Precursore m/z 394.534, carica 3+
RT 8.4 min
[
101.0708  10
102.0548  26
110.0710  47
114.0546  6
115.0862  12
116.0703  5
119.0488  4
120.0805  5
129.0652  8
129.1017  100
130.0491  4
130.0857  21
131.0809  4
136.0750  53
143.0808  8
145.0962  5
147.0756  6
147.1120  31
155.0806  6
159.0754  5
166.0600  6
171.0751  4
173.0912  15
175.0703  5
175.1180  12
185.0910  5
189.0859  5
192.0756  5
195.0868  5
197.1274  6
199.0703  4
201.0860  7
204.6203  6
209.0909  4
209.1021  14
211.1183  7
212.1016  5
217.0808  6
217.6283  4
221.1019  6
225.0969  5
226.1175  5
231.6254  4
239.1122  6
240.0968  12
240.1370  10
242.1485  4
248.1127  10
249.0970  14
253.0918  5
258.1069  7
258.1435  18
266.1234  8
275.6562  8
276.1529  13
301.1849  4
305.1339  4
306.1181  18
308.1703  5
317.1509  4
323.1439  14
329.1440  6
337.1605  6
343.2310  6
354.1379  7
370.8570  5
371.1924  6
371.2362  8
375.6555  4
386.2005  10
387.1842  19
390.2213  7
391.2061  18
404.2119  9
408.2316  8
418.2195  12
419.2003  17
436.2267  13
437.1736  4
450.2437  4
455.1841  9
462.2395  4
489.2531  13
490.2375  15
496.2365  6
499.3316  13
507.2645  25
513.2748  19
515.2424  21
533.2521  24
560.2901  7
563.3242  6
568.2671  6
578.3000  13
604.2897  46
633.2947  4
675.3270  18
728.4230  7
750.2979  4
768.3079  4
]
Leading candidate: QHGLAAAEQEK, firm, 99%
PTMs: none; Calculated mass: 1180.5836 Da; Matched intensity: 62%; Bonds covered: 9 of 10; Protein: Rootletin-like isoform X1 (LOC116290534, A0A6P8HCS5); Protein positions: 1910-1920; Order not fixed by the main ion series: Q1-H2
Interpreted peaks: 129.1017 is y1-H2O, 110.0710 is immonium H, 604.2897 is y5, 147.1120 is y1, 102.0548 is immonium E, 507.2645 is b5, 533.2521 is y4, 130.0857 is y1-NH3, 515.2424 is y4-H2O, 387.1842 is y3-NH3, 258.1435 is y2-H2O, 306.1181 is b3-NH3, 675.3270 is y6, 419.2003 is b4-NH3, 490.2375 is b5-NH3, 173.0912 is int(AE-CO), 249.0970 is b2-NH3, 323.1439 is b3, 578.3000 is b6, 436.2267 is b4, 489.2531 is b5-H2O, 276.1529 is y2, 240.0968 is int(EQ-H2O), 115.0862 is int(AA-CO), 418.2195 is b4-H2O, 386.2005 is y3-H2O, 101.0708 is a1, 248.1127 is b2-H2O, 404.2119 is y3, 143.0808 is int(AA), 266.1234 is b2, 408.2316 is a4, 258.1069 is int(EQ), 201.0860 is int(AE), 560.2901 is b6-H2O, 329.1440 is int(AEQ), 195.0868 is int(HG), 308.1703 is int(HGL), 242.1485 is int(GLA), 305.1339 is b3-H2O

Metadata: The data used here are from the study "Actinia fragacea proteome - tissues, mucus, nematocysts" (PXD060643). The sample was prepared from Actinia fragacea. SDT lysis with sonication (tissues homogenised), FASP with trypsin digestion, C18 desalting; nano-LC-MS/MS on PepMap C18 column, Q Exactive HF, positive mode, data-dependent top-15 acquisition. Cleaved with trypsin. The peptide ions were fragmented by HCD; the mass spectrometer was Q Exactive HF.